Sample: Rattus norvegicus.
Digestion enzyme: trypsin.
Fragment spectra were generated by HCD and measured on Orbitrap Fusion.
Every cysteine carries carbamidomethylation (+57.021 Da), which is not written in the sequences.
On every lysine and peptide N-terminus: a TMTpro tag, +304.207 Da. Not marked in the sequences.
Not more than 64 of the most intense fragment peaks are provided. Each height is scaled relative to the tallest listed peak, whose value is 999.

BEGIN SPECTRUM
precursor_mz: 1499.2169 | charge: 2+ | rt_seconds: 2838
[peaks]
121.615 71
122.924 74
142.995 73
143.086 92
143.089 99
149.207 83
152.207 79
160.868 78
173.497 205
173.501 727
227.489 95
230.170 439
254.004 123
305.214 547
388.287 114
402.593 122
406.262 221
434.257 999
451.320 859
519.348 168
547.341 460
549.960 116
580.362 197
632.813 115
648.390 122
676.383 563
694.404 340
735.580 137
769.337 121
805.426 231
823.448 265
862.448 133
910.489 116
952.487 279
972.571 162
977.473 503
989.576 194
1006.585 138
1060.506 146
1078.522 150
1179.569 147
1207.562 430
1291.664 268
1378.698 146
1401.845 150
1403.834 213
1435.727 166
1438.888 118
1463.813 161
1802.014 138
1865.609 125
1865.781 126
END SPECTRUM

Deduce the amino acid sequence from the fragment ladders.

A neutral mass of 2996.419 Da follows from the precursor at m/z 1499.2169 with charge 2+.

y series, reading in from the C-terminus, initial value water plus a proton (19.018):
y1 451.320: +432.302 = K(+304.21)
y2 580.362: +129.042 = E
y3 694.404: +114.042 = N
y4 823.448: +129.044 = E
y5 952.487: +129.039 = E
y? 1291.664: +339.177 = a gap, left open
y? 1378.698: +87.034 = S
y? 1435.727: +57.029 = G
Interval from the last y ion to the full peptide (MH+): 1561.70 = a gap, left open

b series (read from the N-terminus; start 1.007, a proton):
b1 434.257: +433.250 = E with the terminal +304.21
b2 547.341: +113.084 = L/I
b3 676.383: +129.042 = E
b4 805.426: +129.043 = E
b5 862.448: +57.022 = G
b6 977.473: +115.025 = D
b7 1078.522: +101.049 = T
b8 1207.562: +129.040 = E

Given the precursor mass, the b ion at 1207.562 and the y ion at 1435.727 break bonds that are 355.14 apart: a gap, left open

Combined: ELEEGDTE<355.14>GS<339.177>EENEK. These steps give only the mass of each gap. L stands for leucine or isoleucine, which have the same mass.

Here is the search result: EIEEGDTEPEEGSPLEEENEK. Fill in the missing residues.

The gap of 355.14 is PEE, calculated 355.138.
The gap of 339.177 is PLE, calculated 339.179.
Total: 2996.412 Da calculated, 2996.419 Da from the precursor.

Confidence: firm
Peaks accounted for:
tag ion 305.21
a1 406.26
b1 434.26
y1 451.32
a2 519.35
b2 547.34
y2 580.36
a3 648.39
b3 676.38
y3 694.40
b4 805.43
y4 823.45
b5 862.45
y5 952.49
b6 977.47
b7-H2O 1060.51
b7 1078.52
a8 1179.57
b8 1207.56
y8 1291.66
y9 1378.70
y10 1435.73